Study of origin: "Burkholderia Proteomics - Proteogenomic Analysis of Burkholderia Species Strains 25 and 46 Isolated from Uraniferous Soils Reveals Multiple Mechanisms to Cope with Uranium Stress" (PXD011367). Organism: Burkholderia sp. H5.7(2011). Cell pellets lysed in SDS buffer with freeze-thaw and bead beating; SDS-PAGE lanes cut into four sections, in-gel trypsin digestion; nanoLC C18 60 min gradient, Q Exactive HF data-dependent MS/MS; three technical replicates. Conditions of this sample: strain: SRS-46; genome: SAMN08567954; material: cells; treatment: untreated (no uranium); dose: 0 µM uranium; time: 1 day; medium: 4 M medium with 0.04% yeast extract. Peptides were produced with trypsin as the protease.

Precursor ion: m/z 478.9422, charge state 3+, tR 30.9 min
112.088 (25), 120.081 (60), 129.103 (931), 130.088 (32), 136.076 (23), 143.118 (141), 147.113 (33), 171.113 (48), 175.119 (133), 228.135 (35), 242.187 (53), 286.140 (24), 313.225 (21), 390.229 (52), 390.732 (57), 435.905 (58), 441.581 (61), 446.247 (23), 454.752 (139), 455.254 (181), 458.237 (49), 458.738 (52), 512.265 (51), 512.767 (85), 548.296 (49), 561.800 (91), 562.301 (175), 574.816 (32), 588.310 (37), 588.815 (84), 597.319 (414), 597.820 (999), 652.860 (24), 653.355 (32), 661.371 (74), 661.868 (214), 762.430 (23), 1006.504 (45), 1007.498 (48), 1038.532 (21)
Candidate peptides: {"LKAVDETLSFRR": 0.99}
Intensity explained: 28%; Backbone bonds with an ion: 7 of 11; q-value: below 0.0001; Neutral mass: 1433.805 Da
Peak labels: 597.319 (y10++), 454.752 (y7++), 175.119 (y1), 561.800 (y9++), 661.371 (y11++), 120.081 (F immonium), 242.187 (b2), 390.229 (y6++), 512.265 (y8++), 548.296 (y4-NH3), 1007.498 (y8-NH3 isotope), 1006.504 (y8-NH3), 588.310 (y10-H2O++), 112.088 (R-NH3 immonium), 286.140 (AVD internal), 762.430 (y6-NH3), 313.225 (b3)